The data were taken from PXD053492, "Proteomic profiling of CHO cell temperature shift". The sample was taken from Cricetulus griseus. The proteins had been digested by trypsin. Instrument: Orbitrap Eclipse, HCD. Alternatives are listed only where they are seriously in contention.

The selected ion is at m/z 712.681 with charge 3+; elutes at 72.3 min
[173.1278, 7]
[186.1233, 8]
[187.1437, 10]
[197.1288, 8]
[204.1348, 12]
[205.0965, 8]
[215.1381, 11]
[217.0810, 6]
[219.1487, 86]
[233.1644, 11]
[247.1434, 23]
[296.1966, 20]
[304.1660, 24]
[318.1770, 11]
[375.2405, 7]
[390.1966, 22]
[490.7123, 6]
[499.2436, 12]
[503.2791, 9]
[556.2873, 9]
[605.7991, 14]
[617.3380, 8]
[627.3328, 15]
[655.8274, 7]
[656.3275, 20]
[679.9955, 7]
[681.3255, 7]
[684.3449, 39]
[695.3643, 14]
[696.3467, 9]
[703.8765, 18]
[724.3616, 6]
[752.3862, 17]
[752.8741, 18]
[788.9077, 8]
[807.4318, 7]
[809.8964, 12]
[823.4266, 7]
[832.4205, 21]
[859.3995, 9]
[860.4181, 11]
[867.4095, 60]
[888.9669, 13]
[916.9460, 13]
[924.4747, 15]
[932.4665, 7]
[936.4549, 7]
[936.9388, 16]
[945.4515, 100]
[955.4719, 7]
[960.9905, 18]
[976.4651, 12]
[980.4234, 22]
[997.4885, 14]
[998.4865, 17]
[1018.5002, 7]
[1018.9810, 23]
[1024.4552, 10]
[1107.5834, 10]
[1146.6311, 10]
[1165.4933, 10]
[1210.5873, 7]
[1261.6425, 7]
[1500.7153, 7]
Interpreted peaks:
- y16++, 945.4515
- a2+, 219.1487
- y14++, 867.4095
- b3+, 304.1660
- b2+, 247.1434
- y17++, 1018.9810
- y3+, 390.1966
- y12++, 752.3862
- y16-NH3++, 936.9388
- y11++, 695.3643
- y15++, 916.9460
- y13++, 809.8964
- y9+, 1146.6311
- y4+, 503.2791
- int. FG, 205.0965
- y16-H2O++, 936.4549
- y10+, 1261.6425
ID: VFGVDDNQDYNRPIINEK, very high, 99%
Molecular formula: C93H142N26O32
Monoisotopic mass: 2135.0283 Da
Explained intensity: 45%
Bonds covered: 11 of 17
Residues the ladder does not order: Y10-I14, N16-K18